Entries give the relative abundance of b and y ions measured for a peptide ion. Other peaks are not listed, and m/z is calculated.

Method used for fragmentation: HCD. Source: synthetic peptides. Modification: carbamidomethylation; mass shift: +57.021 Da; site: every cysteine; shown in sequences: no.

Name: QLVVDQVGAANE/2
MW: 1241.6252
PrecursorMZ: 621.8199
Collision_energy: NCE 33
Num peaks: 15
148.060 51 y1+
242.150 39 b2+
262.103 100 y2+
333.140 20 y3+
341.218 52 b3+
404.178 2 y4+
440.287 14 b4+
461.199 8 y5+
555.314 19 b5+
560.267 7 y6+
683.372 56 b6+
782.441 11 b7+
839.462 24 b8+
910.499 10 b9+
981.536 3 b10+

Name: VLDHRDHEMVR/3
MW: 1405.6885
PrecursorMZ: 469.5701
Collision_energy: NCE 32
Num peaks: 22
175.119 10 y1+
203.118 1 y3++
213.160 5 b2+
274.187 1 y2+
328.187 1 b3+
336.168 3 y5++
368.690 1 b6++
393.682 1 y6++
405.228 8 y3+
437.220 4 b7++
471.732 5 y7++
501.741 2 b8++
534.270 7 y4+
540.262 100 y8++
567.261 2 b9++
597.775 48 y9++
616.796 1 b10++
621.347 1 b5+
654.317 35 y10++
671.329 11 y5+
736.374 1 b6+
786.356 4 y6+

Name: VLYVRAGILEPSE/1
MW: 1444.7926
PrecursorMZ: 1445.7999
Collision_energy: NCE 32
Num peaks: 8
213.160 13 b2+
332.145 20 y3+
376.223 26 b3+
475.292 8 b4+
631.393 30 b5+
985.619 17 b9+
1114.662 100 b10+
1298.747 11 b12+